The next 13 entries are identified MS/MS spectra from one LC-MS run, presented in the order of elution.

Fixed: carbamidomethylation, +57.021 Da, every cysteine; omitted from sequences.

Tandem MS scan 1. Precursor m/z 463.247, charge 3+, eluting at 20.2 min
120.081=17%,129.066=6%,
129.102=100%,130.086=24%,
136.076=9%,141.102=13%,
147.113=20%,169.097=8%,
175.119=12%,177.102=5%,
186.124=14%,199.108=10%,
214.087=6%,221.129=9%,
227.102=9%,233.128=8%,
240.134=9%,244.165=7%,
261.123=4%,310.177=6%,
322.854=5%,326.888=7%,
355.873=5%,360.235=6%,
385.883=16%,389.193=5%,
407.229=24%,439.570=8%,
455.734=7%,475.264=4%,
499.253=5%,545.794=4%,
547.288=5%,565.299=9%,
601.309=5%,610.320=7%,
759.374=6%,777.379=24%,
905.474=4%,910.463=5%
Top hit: APEGKKPDGTPYK - 99%
Share of listed intensity explained: 63%
Taxon: Treponema denticola
Neutral mass: 1386.719 Da
Order not fixed by the main ion series: G4-K5, P7-D8, G9-T10
Peak identities: y1-H2O at 129.102, y1-NH3 at 130.086, imm(Y) at 136.076, a2 at 141.102, y1 at 147.113, b2 at 169.097, b5-H2O++ at 233.128, y2 at 310.177, y7++ at 389.193, y3 at 407.229, y12+++ at 439.570, y10++ at 545.794, y5-H2O at 547.288, y5 at 565.299, y11-H2O++ at 601.309, y11++ at 610.320, y7-H2O at 759.374, y7 at 777.379, y8 at 905.474

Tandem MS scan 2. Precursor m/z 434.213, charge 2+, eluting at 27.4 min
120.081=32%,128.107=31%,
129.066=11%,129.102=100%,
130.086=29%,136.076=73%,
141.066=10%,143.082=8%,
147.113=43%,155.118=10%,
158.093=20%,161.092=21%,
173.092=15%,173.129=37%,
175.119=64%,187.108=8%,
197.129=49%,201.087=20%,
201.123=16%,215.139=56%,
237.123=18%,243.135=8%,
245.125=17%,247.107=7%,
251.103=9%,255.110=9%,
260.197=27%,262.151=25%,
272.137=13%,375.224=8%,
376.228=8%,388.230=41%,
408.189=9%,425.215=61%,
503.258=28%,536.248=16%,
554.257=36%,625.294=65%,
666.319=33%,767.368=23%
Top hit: ELAEYSR - 99%
Share of listed intensity explained: 44%
Taxon: Treponema denticola
Neutral mass: 866.411 Da
Order not fixed by the main ion series: E1-L2
Peak identities: imm(Y) at 136.076, y1-NH3 at 158.093, internal AE-CO at 173.092, y1 at 175.119, internal AE at 201.087, a2 at 215.139, b2 at 243.135, y2-NH3 at 245.125, internal YS at 251.103, y2 at 262.151, y3-NH3 at 408.189, y3 at 425.215, y4-H2O at 536.248, y4 at 554.257, y5 at 625.294
Apparently also in the isolation window: VTYDVNR, 2+, precursor 433.72. Ions: b2 at 201.123, y3 at 388.230, y4 at 503.258, y5 at 666.319, y6 at 767.368

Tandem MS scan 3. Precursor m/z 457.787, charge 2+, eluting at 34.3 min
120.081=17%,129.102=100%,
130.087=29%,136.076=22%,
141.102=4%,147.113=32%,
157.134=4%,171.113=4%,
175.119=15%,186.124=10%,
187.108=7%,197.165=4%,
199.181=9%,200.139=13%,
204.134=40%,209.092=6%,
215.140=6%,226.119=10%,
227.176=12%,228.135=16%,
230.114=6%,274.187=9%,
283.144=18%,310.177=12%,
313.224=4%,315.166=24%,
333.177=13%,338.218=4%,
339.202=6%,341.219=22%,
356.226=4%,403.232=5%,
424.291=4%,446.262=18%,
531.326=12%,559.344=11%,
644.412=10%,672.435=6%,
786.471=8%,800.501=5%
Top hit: KNLLLEGK - 99%
Share of listed intensity explained: 61%
Taxon: Treponema denticola
Neutral mass: 913.559 Da
Order not fixed by the main ion series: none
Peak identities: y1-H2O at 129.102, y1-NH3 at 130.087, y1 at 147.113, y2-H2O at 186.124, y2-NH3 at 187.108, y2 at 204.134, b2-NH3 at 226.119, y3-H2O at 315.166, y3 at 333.177, b3-H2O at 338.218, b3-NH3 at 339.202, internal NLL at 341.219, b3 at 356.226, y4 at 446.262, y5 at 559.344, y6 at 672.435, y7 at 786.471

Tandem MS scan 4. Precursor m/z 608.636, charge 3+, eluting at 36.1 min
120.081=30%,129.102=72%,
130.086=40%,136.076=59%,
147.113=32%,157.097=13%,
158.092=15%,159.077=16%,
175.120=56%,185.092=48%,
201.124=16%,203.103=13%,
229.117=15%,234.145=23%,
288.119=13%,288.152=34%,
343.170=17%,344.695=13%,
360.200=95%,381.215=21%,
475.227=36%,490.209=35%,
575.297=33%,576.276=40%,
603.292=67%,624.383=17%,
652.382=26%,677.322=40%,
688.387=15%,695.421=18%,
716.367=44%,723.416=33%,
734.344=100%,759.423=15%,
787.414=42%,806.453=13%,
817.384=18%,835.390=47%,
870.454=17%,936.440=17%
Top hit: GREM[Oxidation]ILATTTGTTDANR - 99%
Share of listed intensity explained: 64%
Taxon: Treponema denticola
Neutral mass: 1822.886 Da
Order not fixed by the main ion series: G1-E3, L6-A7, A15-N16
Peak identities: y1-NH3 at 158.092, internal TG at 159.077, y1 at 175.120, internal TT-H2O at 185.092, internal TT at 203.103, internal TDA at 288.119, b3 at 343.170, y3 at 360.200, y4 at 475.227, b4 at 490.209, a5 at 575.297, y5 at 576.276, b5 at 603.292, b6-CH4SO at 652.382, y6 at 677.322, b7-CH4SO at 723.416, y7 at 734.344, a7 at 759.423, b7 at 787.414, y8-H2O at 817.384, y8 at 835.390, b8-H2O at 870.454, y9 at 936.440

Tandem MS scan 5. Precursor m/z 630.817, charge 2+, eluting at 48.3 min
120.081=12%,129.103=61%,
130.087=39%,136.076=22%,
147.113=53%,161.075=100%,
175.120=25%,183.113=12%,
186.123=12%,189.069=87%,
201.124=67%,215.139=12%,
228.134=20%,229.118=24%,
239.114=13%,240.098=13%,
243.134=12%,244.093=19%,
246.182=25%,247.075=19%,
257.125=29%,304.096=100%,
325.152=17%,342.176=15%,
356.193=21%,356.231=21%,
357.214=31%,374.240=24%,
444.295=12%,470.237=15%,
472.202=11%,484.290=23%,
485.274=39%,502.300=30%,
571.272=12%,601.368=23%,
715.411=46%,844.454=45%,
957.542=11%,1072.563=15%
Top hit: GMDLENVQQVK - 99%
Share of listed intensity explained: 87%
Taxon: Treponema denticola
Neutral mass: 1259.619 Da
Order not fixed by the main ion series: G1-M2
Peak identities: y1-H2O at 129.103, y1-NH3 at 130.087, y1 at 147.113, a2 at 161.075, b2 at 189.069, internal DL-CO at 201.124, internal LE-CO at 215.139, internal VQ at 228.134, internal DL at 229.118, internal LE at 243.134, internal EN at 244.093, y2 at 246.182, internal MD at 247.075, internal QQ at 257.125, b3 at 304.096, internal NVQ at 342.176, internal VQQ at 356.193, y3-H2O at 356.231, y3-NH3 at 357.214, y3 at 374.240, internal NVQQ at 470.237, internal DLEN at 472.202, y4-H2O at 484.290, y4-NH3 at 485.274, y4 at 502.300, y5 at 601.368, y6 at 715.411, y7 at 844.454, y8 at 957.542, y9 at 1072.563

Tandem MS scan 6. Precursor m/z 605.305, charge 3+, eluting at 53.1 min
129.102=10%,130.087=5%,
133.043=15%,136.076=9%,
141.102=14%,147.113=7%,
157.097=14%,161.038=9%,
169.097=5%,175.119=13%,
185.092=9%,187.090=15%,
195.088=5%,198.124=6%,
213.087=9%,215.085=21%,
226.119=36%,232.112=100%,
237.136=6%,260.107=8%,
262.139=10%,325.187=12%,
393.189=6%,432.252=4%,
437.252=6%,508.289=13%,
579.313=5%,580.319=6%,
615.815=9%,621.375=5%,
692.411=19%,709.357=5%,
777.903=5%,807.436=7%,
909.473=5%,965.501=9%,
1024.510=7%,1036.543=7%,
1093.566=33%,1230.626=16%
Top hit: CVPQVHGASADAIAYVR - 99%
Share of listed intensity explained: 67%
Taxon: Treponema denticola
Neutral mass: 1812.893 Da
Order not fixed by the main ion series: C1-V2, P3-V5, S9-A10, Y15-V16
Peak identities: a1 at 133.043, imm(Y) at 136.076, y1 at 175.119, internal HG at 195.088, internal PQ-CO at 198.124, internal PQ at 226.119, a2 at 232.112, internal VH at 237.136, b2 at 260.107, internal VPQ at 325.187, y3 at 437.252, y4 at 508.289, y12++ at 615.815, y5 at 621.375, y6 at 692.411, y15++ at 777.903, y7 at 807.436, y9 at 965.501, y10 at 1036.543, y11 at 1093.566, y12 at 1230.626

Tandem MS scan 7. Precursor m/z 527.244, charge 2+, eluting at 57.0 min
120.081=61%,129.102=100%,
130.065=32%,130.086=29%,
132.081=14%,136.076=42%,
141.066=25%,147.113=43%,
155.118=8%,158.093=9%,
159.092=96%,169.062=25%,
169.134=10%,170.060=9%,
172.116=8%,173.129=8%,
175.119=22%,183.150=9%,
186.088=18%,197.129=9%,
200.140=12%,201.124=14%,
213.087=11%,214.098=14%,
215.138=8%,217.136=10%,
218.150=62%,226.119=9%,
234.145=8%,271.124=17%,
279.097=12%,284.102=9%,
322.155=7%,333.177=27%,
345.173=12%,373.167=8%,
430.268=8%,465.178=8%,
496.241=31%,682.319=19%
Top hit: ANWWYDAK - 99%
Share of listed intensity explained: 64%
Taxon: Treponema denticola
Neutral mass: 1052.473 Da
Order not fixed by the main ion series: A1-N2
Peak identities: y1-H2O at 129.102, y1-NH3 at 130.086, imm(Y) at 136.076, y1 at 147.113, a2 at 158.093, imm(W) at 159.092, b2-NH3 at 169.062, b2 at 186.088, y2-H2O at 200.140, y2-NH3 at 201.124, y2 at 218.150, internal YD at 279.097, y3 at 333.177, internal WW-CO at 345.173, internal WW at 373.167, internal WYD at 465.178, y4 at 496.241, y5 at 682.319

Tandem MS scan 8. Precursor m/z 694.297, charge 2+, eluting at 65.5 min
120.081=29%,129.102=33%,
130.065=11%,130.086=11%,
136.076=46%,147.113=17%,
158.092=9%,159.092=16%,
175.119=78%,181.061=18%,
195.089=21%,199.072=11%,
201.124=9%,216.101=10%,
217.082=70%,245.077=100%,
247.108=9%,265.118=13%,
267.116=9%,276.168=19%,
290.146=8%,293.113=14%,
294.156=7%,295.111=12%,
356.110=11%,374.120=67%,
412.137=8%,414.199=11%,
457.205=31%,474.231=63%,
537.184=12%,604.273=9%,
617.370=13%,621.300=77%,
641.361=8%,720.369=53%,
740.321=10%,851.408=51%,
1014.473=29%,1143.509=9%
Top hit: DEEYMVFPSDR - 99%
Share of listed intensity explained: 77%
Taxon: Treponema denticola
Neutral mass: 1386.579 Da
Order not fixed by the main ion series: D1-E2, P8-S9
Peak identities: imm(F) at 120.081, imm(Y) at 136.076, y1-NH3 at 158.092, y1 at 175.119, a2 at 217.082, b2 at 245.077, internal EY-CO at 265.118, internal YM-CO at 267.116, y2 at 290.146, internal EY at 293.113, internal YM at 295.111, b3-H2O at 356.110, b3 at 374.120, y4-NH3 at 457.205, y4 at 474.231, b4 at 537.184, y5-NH3 at 604.273, y5 at 621.300, y6 at 720.369, y7 at 851.408, y8 at 1014.473, y9 at 1143.509

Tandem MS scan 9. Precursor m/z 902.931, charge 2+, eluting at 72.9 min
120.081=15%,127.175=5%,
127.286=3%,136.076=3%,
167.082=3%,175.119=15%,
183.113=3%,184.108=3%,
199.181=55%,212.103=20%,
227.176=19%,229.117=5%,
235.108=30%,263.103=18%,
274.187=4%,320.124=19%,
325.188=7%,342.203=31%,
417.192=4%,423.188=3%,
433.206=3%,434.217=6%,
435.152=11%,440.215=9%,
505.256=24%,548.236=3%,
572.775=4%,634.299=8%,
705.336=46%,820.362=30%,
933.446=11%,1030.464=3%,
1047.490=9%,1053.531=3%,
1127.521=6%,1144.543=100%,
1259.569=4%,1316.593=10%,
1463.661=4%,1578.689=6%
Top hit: IIDFGDPNIDAEACVR - 99%
Share of listed intensity explained: 95%
Taxon: Treponema denticola
Neutral mass: 1803.847 Da
Order not fixed by the main ion series: none
Peak identities: imm(F) at 120.081, y1 at 175.119, internal PN-CO at 184.108, a2 at 199.181, internal PN at 212.103, b2 at 227.176, internal ID at 229.117, internal DF-CO at 235.108, internal DF at 263.103, y2 at 274.187, internal DFG at 320.124, internal PNI at 325.188, b3 at 342.203, y3-NH3 at 417.192, internal IDFG at 433.206, y3 at 434.217, internal DFGD at 435.152, internal DPNI at 440.215, y4 at 505.256, y10++ at 572.775, y5 at 634.299, y6 at 705.336, y7 at 820.362, y8 at 933.446, y9-NH3 at 1030.464, y9 at 1047.490, y10-NH3 at 1127.521, y10 at 1144.543, y11 at 1259.569, y12 at 1316.593, y13 at 1463.661, y14 at 1578.689

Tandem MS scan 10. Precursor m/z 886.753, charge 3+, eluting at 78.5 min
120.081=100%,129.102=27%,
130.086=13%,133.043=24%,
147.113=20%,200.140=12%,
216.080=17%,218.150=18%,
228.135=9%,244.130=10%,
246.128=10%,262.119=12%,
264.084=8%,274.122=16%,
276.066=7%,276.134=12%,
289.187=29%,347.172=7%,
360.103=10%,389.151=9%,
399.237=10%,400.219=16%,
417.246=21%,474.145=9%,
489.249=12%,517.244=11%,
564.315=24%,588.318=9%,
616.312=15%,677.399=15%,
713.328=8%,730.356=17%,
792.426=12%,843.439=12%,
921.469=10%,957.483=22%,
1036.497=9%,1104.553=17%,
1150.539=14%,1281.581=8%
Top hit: KDCIVNIGGFLCMNDEDLFQAAK - 99%
Share of listed intensity explained: 96%
Taxon: Treponema denticola
Neutral mass: 2657.237 Da
Order not fixed by the main ion series: K1-D2, C3-I4, L11-C12
Peak identities: imm(F) at 120.081, y1-H2O at 129.102, y1-NH3 at 130.086, imm(C(cam)) at 133.043, y1 at 147.113, y2-H2O at 200.140, y2 at 218.150, internal NI at 228.135, b2 at 244.130, internal CI-CO at 246.128, internal GGF at 262.119, internal CI at 274.122, internal DC at 276.066, internal FQ at 276.134, y3 at 289.187, internal FQA at 347.172, internal DED at 360.103, internal DCI at 389.151, y4-H2O at 399.237, y4-NH3 at 400.219, y4 at 417.246, internal NDED at 474.145, a4 at 489.249, b4 at 517.244, y5 at 564.315, a5 at 588.318, b5 at 616.312, y6 at 677.399, b6-NH3 at 713.328, b6 at 730.356, y7 at 792.426, b7 at 843.439, y8 at 921.469, b9 at 957.483, y9 at 1036.497, b10 at 1104.553, y10 at 1150.539, y11 at 1281.581

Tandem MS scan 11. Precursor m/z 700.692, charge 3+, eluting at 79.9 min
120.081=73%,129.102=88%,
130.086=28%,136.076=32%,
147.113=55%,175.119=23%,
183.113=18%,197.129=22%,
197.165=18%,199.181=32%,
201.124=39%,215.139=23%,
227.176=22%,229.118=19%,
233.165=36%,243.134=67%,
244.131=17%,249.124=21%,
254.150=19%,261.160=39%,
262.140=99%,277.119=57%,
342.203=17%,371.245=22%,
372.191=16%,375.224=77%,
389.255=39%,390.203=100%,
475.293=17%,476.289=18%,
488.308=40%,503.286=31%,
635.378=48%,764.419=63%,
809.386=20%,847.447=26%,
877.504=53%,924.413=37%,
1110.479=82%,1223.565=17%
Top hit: KFISSMDDADIIEFLIDK - 99%
Share of listed intensity explained: 90%
Taxon: Treponema denticola
Neutral mass: 2099.054 Da
Order not fixed by the main ion series: K1-I3, S5-D7, A9-D10
Peak identities: imm(F) at 120.081, y1-H2O at 129.102, y1-NH3 at 130.086, y1 at 147.113, internal IS-H2O at 183.113, internal II-CO at 199.181, internal IS at 201.124, internal IE-CO at 215.139, internal II at 227.176, internal DI at 229.118, internal FI-CO at 233.165, internal IE at 243.134, y2-H2O at 244.131, internal EF-CO at 249.124, internal FI at 261.160, y2 at 262.140, internal EF at 277.119, internal DII at 342.203, b3-H2O at 371.245, internal IEF-H2O at 372.191, y3 at 375.224, b3 at 389.255, internal IEF at 390.203, b4 at 476.289, y4 at 488.308, internal IIEF at 503.286, y5 at 635.378, y6 at 764.419, b7 at 809.386, y7 at 877.504, b8 at 924.413, b10 at 1110.479, b11 at 1223.565

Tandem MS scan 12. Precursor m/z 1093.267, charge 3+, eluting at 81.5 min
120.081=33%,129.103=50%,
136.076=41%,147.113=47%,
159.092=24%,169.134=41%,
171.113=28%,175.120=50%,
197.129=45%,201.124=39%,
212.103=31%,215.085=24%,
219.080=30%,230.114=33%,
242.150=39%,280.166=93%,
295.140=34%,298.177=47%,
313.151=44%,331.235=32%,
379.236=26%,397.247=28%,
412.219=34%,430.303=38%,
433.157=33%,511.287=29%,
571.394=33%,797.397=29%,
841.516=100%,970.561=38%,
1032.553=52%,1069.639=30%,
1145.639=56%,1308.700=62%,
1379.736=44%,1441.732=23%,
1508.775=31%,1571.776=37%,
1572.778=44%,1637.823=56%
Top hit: IGMTQIFNEVGHLMPVTVIQVEPNTVVALK - 90%
Share of listed intensity explained: 46%
Taxon: Treponema denticola
Neutral mass: 3276.779 Da
Order not fixed by the main ion series: I1-G2, M3-M14, P15-V21, P23-V26, A28-L29
Peak identities: imm(F) at 120.081, y1-H2O at 129.103, y1 at 147.113, b2 at 171.113, internal PVT-H2O at 280.166, internal PNT-H2O at 295.140, internal PVT at 298.177, internal PNT at 313.151, y3 at 331.235, internal PVTV at 397.247, internal PNTV at 412.219, y4 at 430.303, internal PNTVV at 511.287, y8 at 841.516, y9 at 970.561, b14 at 1571.776, b14 isotope at 1572.778

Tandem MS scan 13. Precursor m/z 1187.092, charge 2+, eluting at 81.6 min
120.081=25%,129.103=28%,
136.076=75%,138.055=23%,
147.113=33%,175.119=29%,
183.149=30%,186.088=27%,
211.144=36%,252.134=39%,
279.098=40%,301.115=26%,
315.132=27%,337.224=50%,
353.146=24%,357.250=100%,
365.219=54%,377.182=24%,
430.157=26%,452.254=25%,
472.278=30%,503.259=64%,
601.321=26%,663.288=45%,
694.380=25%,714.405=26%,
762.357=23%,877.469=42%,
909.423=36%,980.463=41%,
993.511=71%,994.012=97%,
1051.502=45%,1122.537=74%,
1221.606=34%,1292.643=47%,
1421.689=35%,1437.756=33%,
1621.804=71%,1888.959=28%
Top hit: YDGQEVMLALNYVYIEDPLK - 90%
Share of listed intensity explained: 33%
Taxon: Treponema denticola
Neutral mass: 2372.169 Da
Order not fixed by the main ion series: Y1-D2, G3-L8, A9-V13, P18-L19
Peak identities: y1-H2O at 129.103, imm(Y) at 136.076, y1 at 147.113, b2 at 279.098, internal DGQ at 301.115, internal GQE at 315.132, y3 at 357.250, internal NYV at 377.182, internal DGQE at 430.157, y4 at 472.278, y5 at 601.321, y6 at 714.405, y7 at 877.469, y12 at 1437.756

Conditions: The sample is from Treponema denticola ATCC 35405. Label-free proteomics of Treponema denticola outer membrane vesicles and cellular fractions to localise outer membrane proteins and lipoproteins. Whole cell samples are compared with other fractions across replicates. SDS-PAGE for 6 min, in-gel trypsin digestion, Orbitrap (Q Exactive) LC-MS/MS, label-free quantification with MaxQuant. Experimental condition: strain: ATCC 35405. The digesting enzyme was trypsin. Peptides were fragmented with HCD and the spectra were recorded on Q Exactive.